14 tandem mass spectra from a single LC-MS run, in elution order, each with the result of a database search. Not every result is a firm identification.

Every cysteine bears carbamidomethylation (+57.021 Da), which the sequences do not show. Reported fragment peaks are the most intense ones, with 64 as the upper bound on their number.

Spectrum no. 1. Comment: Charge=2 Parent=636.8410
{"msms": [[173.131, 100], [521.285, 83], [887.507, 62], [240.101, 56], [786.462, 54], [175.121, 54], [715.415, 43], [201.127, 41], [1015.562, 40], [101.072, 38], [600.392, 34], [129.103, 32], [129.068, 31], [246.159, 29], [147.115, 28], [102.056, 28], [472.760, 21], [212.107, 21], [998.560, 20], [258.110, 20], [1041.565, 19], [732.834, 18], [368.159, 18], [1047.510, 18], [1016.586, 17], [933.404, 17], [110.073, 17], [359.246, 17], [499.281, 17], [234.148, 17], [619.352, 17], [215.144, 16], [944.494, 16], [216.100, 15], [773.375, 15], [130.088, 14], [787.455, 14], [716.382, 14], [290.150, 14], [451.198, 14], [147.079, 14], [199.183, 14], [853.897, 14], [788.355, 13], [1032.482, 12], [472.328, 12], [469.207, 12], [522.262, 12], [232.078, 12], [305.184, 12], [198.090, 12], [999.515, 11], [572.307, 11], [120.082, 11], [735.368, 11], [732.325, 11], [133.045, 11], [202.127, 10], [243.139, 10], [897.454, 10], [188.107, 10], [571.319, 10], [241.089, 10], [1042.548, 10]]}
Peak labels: 175.121 -> y1 +R, 246.159 -> y2 +A, 359.246 -> y3 +L, 472.328 -> y4 +L, 600.392 -> y5 +Q, 715.415 -> y6 +D, 786.462 -> y7 +A, 887.507 -> y8 +T, 1015.562 -> y9 +Q, 572.307 -> y10^2+ +Q, 258.110 -> b2 +EQ, 499.281 -> y9-H2O^2+, 240.101 -> b2-H2O, 241.089 -> b2-NH3, 368.159 -> b3-H2O, 469.207 -> b4-H2O, 102.056 -> a1, 101.072 -> Imm-Q
Best candidate: EQQTADQLLAR
Reliability: almost certain
Chemical formula: C52H89N17O20
Precursor error: +16.1 ppm
Peptide ends: one end was not made by the enzyme

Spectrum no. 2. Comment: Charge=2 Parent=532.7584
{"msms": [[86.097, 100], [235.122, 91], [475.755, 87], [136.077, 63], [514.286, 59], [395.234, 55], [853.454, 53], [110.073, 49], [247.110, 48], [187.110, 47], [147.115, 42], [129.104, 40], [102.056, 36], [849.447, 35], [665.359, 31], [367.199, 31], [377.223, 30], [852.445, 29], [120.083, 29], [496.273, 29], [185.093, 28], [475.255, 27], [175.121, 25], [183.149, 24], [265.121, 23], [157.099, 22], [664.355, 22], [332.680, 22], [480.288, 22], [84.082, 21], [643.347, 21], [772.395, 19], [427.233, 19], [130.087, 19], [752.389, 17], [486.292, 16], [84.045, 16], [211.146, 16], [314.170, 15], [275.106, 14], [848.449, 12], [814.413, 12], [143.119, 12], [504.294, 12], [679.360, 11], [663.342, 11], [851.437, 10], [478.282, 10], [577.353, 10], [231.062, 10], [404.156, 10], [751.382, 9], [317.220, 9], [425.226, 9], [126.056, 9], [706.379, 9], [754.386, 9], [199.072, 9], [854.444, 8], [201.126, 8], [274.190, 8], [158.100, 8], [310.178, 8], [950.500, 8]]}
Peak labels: 147.115 -> y1 +K, 310.178 -> y2 +Y, 367.199 -> y3 +G, 480.288 -> y4 +L, 643.347 -> y5 +Y, 772.395 -> y6 +E, 129.104 -> y1-H2O, 130.087 -> y1-NH3, 754.386 -> y6-H2O, 275.106 -> b2-H2O, 404.156 -> b3-H2O, 102.056 -> a1, 265.121 -> a2, 84.045 -> Imm-E-H2O, 84.082 -> Imm-K-NH3, 86.097 -> Imm-L/I, 136.077 -> Imm-Y
Best candidate: EYEYLGYK
Reliability: almost certain
Chemical formula: C51H69N9O16
Precursor error: +15.0 ppm
Peptide ends: one end was not made by the enzyme

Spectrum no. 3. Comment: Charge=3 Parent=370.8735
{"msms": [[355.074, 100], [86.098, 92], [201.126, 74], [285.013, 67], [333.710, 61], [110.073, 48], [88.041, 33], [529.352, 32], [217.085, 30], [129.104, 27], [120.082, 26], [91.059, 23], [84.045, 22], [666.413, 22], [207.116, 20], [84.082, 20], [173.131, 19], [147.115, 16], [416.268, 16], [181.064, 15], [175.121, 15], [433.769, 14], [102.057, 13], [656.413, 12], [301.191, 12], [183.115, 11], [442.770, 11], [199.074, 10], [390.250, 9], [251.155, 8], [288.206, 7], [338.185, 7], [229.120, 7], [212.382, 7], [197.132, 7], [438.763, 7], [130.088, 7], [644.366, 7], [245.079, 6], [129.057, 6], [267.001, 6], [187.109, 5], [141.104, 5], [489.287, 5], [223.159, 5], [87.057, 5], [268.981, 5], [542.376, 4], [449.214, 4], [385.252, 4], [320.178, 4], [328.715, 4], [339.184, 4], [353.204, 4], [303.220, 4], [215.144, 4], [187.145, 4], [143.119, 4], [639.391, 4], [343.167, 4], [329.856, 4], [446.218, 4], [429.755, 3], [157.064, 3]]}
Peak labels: 175.121 -> y1 +R, 288.206 -> y2 +L, 416.268 -> y3 +Q, 529.352 -> y4 +L, 666.413 -> y5 +H, 333.710 -> y5^2+, 390.250 -> y6^2+ +I, 433.769 -> y7^2+ +S, 245.079 -> b2 +DE, 489.287 -> y8-H2O^2+, 88.041 -> a1, 217.085 -> a2, 320.178 -> int. SIH-H2O, 338.185 -> int. SIH, 84.045 -> Imm-E-H2O, 86.098 -> Imm-L/I, 102.057 -> Imm-E, 110.073 -> Imm-H
Best candidate: DESIHLQLR
Reliability: almost certain
Chemical formula: C47H79N15O16
Precursor error: +14.2 ppm
Peptide ends: one end was not made by the enzyme

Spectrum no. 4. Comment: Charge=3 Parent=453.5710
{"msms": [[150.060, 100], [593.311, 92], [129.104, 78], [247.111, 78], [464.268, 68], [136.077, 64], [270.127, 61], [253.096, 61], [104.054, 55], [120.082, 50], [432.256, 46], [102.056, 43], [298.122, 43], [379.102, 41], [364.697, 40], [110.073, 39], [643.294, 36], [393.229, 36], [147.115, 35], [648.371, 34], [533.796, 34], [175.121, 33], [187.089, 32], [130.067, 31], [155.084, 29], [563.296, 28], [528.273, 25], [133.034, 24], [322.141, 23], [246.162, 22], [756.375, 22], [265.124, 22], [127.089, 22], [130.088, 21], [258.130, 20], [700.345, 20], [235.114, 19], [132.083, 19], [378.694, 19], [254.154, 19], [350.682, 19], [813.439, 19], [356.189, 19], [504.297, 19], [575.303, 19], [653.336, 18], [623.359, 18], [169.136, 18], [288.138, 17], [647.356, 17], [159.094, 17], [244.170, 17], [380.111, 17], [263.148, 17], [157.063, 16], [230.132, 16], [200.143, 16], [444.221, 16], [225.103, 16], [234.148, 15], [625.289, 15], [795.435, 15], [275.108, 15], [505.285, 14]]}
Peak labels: 147.115 -> y1 +K, 234.148 -> y2 +S, 432.256 -> y4 +PT, 563.296 -> y5 +M, 350.682 -> y6^2+ +H, 813.439 -> y7 +L, 505.285 -> y9^2+ +PV, 533.796 -> y10^2+ +G, 129.104 -> y1-H2O, 130.088 -> y1-NH3, 795.435 -> y7-H2O, 275.108 -> b2-H2O, 102.056 -> a1, 265.124 -> a2, 322.141 -> a3, 254.154 -> int. GPV, 104.054 -> Imm-M, 110.073 -> Imm-H, 136.077 -> Imm-Y
Best candidate: EYGPVLHMPTSK
Reliability: almost certain
Chemical formula: C61H95N15O18S
Precursor error: +15.5 ppm
Peptide ends: one end was not made by the enzyme

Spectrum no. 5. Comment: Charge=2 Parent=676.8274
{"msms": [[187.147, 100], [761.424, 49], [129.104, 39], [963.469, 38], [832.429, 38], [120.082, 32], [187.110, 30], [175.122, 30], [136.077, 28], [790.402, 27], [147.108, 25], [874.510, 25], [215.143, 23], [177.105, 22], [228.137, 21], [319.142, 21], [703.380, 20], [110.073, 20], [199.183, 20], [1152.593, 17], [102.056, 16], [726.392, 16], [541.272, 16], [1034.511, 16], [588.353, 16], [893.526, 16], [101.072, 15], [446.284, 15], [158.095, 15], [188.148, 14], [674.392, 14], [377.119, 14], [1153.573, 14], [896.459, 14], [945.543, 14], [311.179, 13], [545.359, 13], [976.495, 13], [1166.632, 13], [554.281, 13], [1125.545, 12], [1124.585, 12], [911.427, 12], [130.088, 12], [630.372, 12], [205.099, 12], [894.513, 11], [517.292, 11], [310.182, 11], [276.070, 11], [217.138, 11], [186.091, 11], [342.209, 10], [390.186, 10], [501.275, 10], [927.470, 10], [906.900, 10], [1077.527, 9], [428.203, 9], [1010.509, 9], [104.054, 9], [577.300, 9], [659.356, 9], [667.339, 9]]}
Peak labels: 175.122 -> y1 +R, 588.353 -> y5, 703.380 -> y6 +D, 832.429 -> y7 +E, 963.469 -> y8 +M, 1034.511 -> y9 +A, 205.099 -> b2 +GF, 319.142 -> b3 +N, 390.186 -> b4 +A, 158.095 -> y1-NH3, 177.105 -> a2, 101.072 -> Imm-Q, 102.056 -> Imm-E, 104.054 -> Imm-M, 120.082 -> Imm-F
Best candidate: GFNAMEDAQTLR
Reliability: almost certain
Chemical formula: C56H89N17O20S
Precursor error: +15.7 ppm
Peptide ends: one end was not made by the enzyme

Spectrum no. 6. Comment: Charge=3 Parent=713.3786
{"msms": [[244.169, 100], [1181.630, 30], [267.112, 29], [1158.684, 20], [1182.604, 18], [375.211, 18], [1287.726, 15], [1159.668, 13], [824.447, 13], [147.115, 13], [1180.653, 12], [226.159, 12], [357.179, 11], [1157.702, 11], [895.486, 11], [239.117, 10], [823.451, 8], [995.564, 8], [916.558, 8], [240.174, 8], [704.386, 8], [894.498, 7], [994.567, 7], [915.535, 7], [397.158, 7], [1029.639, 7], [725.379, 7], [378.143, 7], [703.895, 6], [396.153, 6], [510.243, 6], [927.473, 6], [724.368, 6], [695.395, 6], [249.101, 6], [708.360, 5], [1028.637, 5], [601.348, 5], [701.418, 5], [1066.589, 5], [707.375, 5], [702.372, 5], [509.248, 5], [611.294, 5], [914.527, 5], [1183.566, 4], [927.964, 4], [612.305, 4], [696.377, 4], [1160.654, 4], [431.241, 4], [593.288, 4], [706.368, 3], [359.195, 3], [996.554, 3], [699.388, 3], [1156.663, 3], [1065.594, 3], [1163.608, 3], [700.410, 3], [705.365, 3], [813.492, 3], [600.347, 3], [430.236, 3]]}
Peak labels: none made
Best candidate: no peptide assigned

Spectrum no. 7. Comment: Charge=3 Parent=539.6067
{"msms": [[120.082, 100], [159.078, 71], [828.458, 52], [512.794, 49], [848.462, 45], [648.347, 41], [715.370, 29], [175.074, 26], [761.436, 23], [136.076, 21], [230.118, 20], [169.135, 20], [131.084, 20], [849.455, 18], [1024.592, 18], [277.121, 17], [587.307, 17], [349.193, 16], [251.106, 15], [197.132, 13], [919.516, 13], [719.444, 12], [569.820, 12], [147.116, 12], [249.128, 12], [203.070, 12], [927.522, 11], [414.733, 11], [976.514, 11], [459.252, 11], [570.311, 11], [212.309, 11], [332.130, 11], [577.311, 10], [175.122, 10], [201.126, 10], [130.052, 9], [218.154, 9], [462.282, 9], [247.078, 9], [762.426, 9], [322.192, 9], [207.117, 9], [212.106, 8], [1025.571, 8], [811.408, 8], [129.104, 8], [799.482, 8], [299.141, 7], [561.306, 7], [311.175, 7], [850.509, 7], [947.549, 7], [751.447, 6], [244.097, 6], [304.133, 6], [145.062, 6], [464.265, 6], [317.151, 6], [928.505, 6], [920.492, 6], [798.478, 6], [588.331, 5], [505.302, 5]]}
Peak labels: 175.122 -> y1 +R, 322.192 -> y2 +F, 459.252 -> y3 +H, 587.307 -> y4 +Q, 715.370 -> y5 +Q, 828.458 -> y6 +L, 414.733 -> y6^2+, 927.522 -> y7 +V, 464.265 -> y7^2+, 1024.592 -> y8 +P, 512.794 -> y8^2+, 569.820 -> y9^2+ +N, 203.070 -> b2 +DS, 561.306 -> y9-NH3^2+, 332.130 -> b3-H2O, 175.074 -> a2, 311.175 -> int. NPV, 120.082 -> Imm-F
Best candidate: DSFENPVLQQHFR
Reliability: almost certain
Chemical formula: C72H105N21O22
Precursor error: +14.8 ppm
Peptide ends: one end was not made by the enzyme

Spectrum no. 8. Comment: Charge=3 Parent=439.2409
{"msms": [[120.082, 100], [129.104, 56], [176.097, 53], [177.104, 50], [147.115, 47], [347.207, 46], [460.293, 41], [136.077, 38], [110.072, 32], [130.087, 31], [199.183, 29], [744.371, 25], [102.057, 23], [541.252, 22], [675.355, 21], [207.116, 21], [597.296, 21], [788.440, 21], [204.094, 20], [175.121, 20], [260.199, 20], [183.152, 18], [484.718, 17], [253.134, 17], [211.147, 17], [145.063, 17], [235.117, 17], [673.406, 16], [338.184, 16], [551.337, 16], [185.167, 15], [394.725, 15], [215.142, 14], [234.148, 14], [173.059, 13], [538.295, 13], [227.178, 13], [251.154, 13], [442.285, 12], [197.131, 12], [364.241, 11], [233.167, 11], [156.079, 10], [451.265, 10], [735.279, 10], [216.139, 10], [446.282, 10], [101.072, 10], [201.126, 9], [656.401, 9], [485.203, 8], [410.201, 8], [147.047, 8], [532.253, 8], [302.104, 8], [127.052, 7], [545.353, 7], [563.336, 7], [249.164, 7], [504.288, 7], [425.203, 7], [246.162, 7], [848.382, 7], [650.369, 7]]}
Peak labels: 147.115 -> y1 +K, 425.203 -> y3 +YD, 538.295 -> y4 +L, 675.355 -> y5 +H, 338.184 -> y5^2+, 788.440 -> y6 +L, 394.725 -> y6^2+, 451.265 -> y7^2+ +I, 173.059 -> b2 +DG, 302.104 -> b3 +E, 129.104 -> y1-H2O, 130.087 -> y1-NH3, 145.063 -> a2, 364.241 -> int. ILH, 102.057 -> Imm-E, 110.072 -> Imm-H, 136.077 -> Imm-Y
Best candidate: DGEIILHLYDK
Reliability: almost certain
Chemical formula: C60H94N14O19
Precursor error: +14.3 ppm
Peptide ends: one end was not made by the enzyme

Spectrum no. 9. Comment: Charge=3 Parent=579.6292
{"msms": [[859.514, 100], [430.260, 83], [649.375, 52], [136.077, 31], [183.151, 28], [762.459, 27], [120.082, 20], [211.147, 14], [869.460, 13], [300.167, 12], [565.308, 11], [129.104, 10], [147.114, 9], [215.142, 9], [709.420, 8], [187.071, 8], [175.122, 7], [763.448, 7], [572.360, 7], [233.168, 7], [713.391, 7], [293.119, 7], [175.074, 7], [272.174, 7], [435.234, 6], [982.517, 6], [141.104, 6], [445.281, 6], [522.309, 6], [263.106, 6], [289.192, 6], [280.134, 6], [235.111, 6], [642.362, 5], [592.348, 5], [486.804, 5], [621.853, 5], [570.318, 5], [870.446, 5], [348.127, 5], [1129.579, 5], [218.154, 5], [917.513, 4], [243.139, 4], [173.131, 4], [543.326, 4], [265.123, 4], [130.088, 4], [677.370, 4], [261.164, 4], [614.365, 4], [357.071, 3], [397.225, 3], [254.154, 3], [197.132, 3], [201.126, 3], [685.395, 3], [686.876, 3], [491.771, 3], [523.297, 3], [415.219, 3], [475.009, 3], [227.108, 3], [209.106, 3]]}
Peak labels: 175.122 -> y1 +R, 572.360 -> y5, 709.420 -> y6 +H, 869.460 -> y7 +C, 435.234 -> y7^2+, 491.771 -> y8^2+ +I, 565.308 -> y9^2+ +F, 621.853 -> y10^2+ +I, 677.370 -> y11-H2O^2+, 348.127 -> b3-H2O, 175.074 -> a2, 120.082 -> Imm-F, 136.077 -> Imm-Y
Best candidate: DSYEIFICHANVIR
Reliability: highly likely
Chemical formula: C77H117N21O23S
Precursor error: +17.6 ppm
Peptide ends: one end was not made by the enzyme

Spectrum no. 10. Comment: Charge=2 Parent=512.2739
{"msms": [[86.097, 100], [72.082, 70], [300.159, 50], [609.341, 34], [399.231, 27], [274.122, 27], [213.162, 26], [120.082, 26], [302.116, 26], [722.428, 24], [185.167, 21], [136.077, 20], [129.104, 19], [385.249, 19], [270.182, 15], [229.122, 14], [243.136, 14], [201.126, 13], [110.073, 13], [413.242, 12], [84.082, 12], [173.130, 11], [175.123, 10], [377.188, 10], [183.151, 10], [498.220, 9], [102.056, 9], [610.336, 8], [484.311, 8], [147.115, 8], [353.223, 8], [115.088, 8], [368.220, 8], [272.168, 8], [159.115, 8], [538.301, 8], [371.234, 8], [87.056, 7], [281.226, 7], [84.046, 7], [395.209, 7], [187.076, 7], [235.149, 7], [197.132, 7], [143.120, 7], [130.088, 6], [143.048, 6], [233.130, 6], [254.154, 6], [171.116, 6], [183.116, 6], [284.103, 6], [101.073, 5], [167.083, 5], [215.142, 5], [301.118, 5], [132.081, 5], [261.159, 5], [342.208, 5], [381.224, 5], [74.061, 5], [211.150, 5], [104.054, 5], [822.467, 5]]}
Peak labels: 538.301 -> y4, 609.341 -> y5 +A, 722.428 -> y6 +I, 302.116 -> b2 +DW, 284.103 -> b2-H2O, 274.122 -> a2, 86.097 -> Imm-L/I, 136.077 -> Imm-Y
Best candidate: DWIAYISR
Reliability: about even

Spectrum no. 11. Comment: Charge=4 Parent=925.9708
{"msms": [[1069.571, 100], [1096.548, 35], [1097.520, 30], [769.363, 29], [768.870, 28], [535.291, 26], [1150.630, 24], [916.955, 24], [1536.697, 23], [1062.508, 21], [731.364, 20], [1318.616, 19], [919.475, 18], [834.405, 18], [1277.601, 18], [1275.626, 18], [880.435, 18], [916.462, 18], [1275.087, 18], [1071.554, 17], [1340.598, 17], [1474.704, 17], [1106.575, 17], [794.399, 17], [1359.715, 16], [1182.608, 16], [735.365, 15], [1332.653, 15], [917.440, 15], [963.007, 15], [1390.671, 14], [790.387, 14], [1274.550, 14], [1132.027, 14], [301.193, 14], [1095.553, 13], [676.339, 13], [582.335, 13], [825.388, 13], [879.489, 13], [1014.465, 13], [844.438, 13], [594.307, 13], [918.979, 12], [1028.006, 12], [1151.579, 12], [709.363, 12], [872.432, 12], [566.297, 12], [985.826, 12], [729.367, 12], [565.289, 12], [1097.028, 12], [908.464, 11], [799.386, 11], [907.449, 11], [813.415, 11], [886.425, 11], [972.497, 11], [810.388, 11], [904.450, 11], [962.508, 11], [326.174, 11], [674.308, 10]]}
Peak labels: 731.364 -> y6, 844.438 -> y7 +L, 972.497 -> y8 +Q, 1069.571 -> y9 +P, 535.291 -> y9^2+, 918.979 -> y16^2+, 962.508 -> y17^2+ +S, 1028.006 -> y18^2+ +M, 1096.548 -> y19^2+ +H, 904.450 -> b8, 566.297 -> b5-NH3, 729.367 -> b6-NH3, 886.425 -> b8-H2O, 919.475 -> y16^2+ iso1, 963.007 -> y17^2+ iso1
Best candidate: QILNNYSAQFSLEHMSPDQADKLPQLQGEIER isolated at M+1
Reliability: highly likely
Chemical formula: C160H251N45O54S

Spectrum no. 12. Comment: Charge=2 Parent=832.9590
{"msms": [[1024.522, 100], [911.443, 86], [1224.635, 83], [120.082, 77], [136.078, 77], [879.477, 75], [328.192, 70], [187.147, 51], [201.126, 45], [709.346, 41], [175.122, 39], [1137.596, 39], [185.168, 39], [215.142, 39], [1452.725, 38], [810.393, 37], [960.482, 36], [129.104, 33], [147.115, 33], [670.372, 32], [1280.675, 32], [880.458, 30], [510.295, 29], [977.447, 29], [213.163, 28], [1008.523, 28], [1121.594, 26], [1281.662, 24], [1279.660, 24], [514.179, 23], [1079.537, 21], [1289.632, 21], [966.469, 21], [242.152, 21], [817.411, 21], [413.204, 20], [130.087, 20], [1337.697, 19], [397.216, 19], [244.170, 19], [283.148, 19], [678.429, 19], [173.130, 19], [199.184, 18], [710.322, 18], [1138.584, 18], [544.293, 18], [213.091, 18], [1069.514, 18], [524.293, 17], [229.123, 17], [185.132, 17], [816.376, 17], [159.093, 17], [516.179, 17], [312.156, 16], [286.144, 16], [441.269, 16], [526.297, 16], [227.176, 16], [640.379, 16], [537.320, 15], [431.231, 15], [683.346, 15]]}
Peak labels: 175.122 -> y1 +R, 709.346 -> y7, 810.393 -> y8 +T, 911.443 -> y9 +T, 1024.522 -> y10 +L, 1137.596 -> y11 +I, 1224.635 -> y12 +S, 1337.697 -> y13 +I, 1452.725 -> y14 +D, 213.163 -> b2 +IV, 328.192 -> b3 +D, 441.269 -> b4 +I, 510.295 -> b5-H2O, 185.168 -> a2
Best candidate: IVDISILTTGMSATSR
Reliability: highly likely
Chemical formula: C70H125N19O25S
Precursor error: +13.2 ppm
Peptide ends: one end was not made by the enzyme

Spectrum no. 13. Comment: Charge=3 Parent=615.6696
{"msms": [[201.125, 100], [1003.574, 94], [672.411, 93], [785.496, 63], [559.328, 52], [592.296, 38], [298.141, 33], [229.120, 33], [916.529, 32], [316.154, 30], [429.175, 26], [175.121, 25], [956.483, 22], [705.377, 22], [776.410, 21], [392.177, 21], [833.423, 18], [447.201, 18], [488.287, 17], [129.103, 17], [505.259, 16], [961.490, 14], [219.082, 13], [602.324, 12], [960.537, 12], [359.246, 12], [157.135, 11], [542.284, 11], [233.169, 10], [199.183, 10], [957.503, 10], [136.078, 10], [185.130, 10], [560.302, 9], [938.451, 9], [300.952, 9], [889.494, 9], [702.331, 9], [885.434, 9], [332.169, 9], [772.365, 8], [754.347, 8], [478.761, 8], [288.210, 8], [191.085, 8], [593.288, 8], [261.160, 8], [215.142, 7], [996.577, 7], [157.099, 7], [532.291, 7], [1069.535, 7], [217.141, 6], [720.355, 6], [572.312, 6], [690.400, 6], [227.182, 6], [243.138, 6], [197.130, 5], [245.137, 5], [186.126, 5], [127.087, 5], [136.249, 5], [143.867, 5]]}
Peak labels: 175.121 -> y1 +R, 392.177 -> y3 +GC, 505.259 -> y4 +L, 592.296 -> y5 +S, 705.377 -> y6 +L, 776.410 -> y7 +A, 889.494 -> y8 +I, 960.537 -> y9 +A, 772.365 -> b10, 885.434 -> b11 +I, 956.483 -> b12 +A, 754.347 -> b10-H2O, 938.451 -> b12-H2O
Best candidate: SGSGGVGQAAIAIALSLGCR
Reliability: highly likely
Chemical formula: C76H133N25O26S
Precursor error: +16.0 ppm
Peptide ends: one end was not made by the enzyme

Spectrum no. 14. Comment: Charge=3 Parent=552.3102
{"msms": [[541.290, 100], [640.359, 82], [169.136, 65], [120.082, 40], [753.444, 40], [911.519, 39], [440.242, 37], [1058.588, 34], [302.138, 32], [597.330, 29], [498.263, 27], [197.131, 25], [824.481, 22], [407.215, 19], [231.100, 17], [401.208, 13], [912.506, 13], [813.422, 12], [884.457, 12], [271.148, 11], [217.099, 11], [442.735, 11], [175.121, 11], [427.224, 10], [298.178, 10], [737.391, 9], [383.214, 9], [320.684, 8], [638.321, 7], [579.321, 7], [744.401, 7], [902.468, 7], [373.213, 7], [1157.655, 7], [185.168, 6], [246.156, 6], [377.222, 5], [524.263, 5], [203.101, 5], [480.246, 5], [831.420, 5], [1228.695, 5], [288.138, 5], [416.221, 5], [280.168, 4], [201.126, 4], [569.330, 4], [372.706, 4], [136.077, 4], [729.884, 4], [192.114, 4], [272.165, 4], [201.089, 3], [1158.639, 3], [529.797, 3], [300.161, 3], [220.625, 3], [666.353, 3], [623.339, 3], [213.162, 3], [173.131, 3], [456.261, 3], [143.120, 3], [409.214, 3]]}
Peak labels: 175.121 -> y1 +R, 246.156 -> y2 +A, 383.214 -> y3 +H, 192.114 -> y3^2+, 440.242 -> y4 +G, 220.625 -> y4^2+, 541.290 -> y5 +T, 271.148 -> y5^2+, 640.359 -> y6 +V, 320.684 -> y6^2+, 753.444 -> y7 +L, 377.222 -> y7^2+, 824.481 -> y8 +A, 911.519 -> y9 +S, 456.261 -> y9^2+, 1058.588 -> y10 +F, 529.797 -> y10^2+, 1157.655 -> y11 +V, 1228.695 -> y12 +A, 197.131 -> b2 +PV, 298.178 -> b3 +T, 427.224 -> b4 +E, 498.263 -> b5 +A, 597.330 -> b6 +V, 744.401 -> b7 +F, 902.468 -> b9 +SA, 524.263 -> y5-NH3, 623.339 -> y6-NH3, 280.168 -> b3-H2O, 409.214 -> b4-H2O, 480.246 -> b5-H2O, 813.422 -> b8-H2O, 884.457 -> b9-H2O, 169.136 -> a2, 173.131 -> int. VT-CO, 185.168 -> int. LV-CO, 201.089 -> int. EA, 201.126 -> int. VT, 213.162 -> int. LV, 231.100 -> int. TE, 272.165 -> int. SAL, 300.161 -> int. EAV, 302.138 -> int. TEA, 401.208 -> int. VTEA, 120.082 -> Imm-F
Best candidate: PVTEAVFSALVTGHAR
Reliability: almost certain
Chemical formula: C74H119N21O22
Precursor error: +15.0 ppm
Peptide ends: one end was not made by the enzyme

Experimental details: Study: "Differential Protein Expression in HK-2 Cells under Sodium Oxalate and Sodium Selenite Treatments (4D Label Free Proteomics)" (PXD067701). Taxonomy: Homo sapiens. Recorded for this sample: strain: HK-2; material: cells; treatment: sodium oxalate. The digesting enzyme was trypsin. Setup: Q Exactive, HCD.